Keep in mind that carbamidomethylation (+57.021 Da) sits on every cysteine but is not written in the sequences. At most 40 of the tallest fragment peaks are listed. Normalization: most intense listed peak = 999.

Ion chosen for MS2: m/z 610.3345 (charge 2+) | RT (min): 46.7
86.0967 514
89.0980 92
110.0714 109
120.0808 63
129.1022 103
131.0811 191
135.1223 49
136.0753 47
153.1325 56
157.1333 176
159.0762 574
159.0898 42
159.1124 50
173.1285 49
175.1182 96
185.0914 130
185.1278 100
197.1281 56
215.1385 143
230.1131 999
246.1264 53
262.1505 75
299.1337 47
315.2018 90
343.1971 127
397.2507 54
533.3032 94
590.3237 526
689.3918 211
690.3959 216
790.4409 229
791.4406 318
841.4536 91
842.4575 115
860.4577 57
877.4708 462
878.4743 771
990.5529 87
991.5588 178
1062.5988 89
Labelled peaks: immonium L/I (86.10), a2 (131.08), int(AL-CO) (157.13), b2 (159.08), y1 (175.12), int(AL) (185.13), b3 (230.11), y2 (262.15), a4 (315.20), b4 (343.20), y5 (533.30), y6 (590.32), y7 (689.39), y8 (790.44), y9 (877.47), y10 (990.55)
Best hit: SAALSTVGSAISR
How sure: 99%
Calculated mass: 1218.6568 Da
Organism: Homo sapiens
Neutral mass: 1218.654 Da
Stretches of unproven order: S1-A2, S9-I11

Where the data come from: The sample material stems from Homo sapiens. Conditions of this sample: strain: HCA2-hTert; material: primary fibroblasts; genotype: ATG7 knockout; treatment: heavy SILAC labeling (13C6 Arg, 13C6 Lys); time: 2 days of labeling; medium: SILAC MEM with 15% dialyzed FBS; setting: confluent quiescent culture. Which fragmentation method? HCD.